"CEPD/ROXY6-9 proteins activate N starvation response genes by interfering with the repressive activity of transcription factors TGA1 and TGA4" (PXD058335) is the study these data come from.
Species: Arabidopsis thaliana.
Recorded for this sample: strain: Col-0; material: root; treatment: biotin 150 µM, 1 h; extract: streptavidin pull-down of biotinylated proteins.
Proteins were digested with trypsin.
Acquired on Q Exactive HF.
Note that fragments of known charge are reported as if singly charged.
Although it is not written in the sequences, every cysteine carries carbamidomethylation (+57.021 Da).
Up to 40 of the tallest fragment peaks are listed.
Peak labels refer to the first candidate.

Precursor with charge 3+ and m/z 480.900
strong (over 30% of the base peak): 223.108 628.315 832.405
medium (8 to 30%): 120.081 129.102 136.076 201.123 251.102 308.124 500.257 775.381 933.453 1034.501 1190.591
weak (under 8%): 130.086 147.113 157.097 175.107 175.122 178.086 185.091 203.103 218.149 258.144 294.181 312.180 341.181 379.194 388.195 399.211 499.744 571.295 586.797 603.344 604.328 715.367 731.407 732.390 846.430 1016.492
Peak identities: 120.08 = Imm-F, 129.10 = GV-CO internal, 136.08 = Imm-Y, 157.10 = GV internal, 175.11 = TT-CO internal, 175.12 = y1, 185.09 = TT-H2O internal, 201.12 = VT internal, 203.10 = TT internal, 223.11 = a2, 251.10 = b2, 258.14 = GVT internal, 308.12 = b3, 312.18 = y2, 379.19 = y7-H2O^2, 388.20 = y7^2, 399.21 = y3, 500.26 = y4, 571.30 = y5, 586.80 = y12-H2O^2, 628.32 = y6, 775.38 = y7, 832.41 = y8, 933.45 = y9, 1016.49 = y10-H2O, 1034.50 = y10, 1190.59 = y12
Leading candidate: SYGVTTGFGATSHR (very strong, 99%)
Modifications: none; Monoisotopic mass: 1439.6793 Da; Matched intensity: 89%; Bonds covered: 12 of 13; Termini: one end was not made by the enzyme; Stretches of unproven order: S1-Y2